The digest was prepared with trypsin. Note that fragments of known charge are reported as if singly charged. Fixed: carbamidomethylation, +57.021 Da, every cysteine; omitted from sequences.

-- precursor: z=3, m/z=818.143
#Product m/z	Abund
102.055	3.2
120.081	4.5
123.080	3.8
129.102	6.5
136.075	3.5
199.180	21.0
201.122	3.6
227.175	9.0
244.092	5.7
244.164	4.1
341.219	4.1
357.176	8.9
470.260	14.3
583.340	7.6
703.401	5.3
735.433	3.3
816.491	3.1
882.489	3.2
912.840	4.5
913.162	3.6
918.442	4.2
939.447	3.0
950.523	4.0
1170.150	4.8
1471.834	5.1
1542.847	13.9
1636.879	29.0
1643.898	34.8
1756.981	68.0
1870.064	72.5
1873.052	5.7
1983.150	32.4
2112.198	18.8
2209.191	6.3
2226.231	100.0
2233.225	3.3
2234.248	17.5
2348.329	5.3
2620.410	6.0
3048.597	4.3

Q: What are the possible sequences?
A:
  IINELILTAQEREILGGLTVTR | confident, 99%

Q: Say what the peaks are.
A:
mz,ion
102.06,immonium E
199.18,a2
201.12,internal TV
227.18,b2
244.09,internal NE
341.22,b3
357.18,internal INE
470.26,b4
583.34,b5
703.40,y7
816.49,y8
1170.15,y21^2
1471.83,y13
1542.85,y14
1643.90,y15
1756.98,y16
1870.06,y17
1983.15,y18
2112.20,y19
2209.19,y20-17
2226.23,y20

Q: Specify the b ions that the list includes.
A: b2, b3, b4 and b5.

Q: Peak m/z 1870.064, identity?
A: The annotation at m/z 1870.064 is y17, which stands for the last 17 residues (ILTAQEREILGGLTVTR), charge 1+.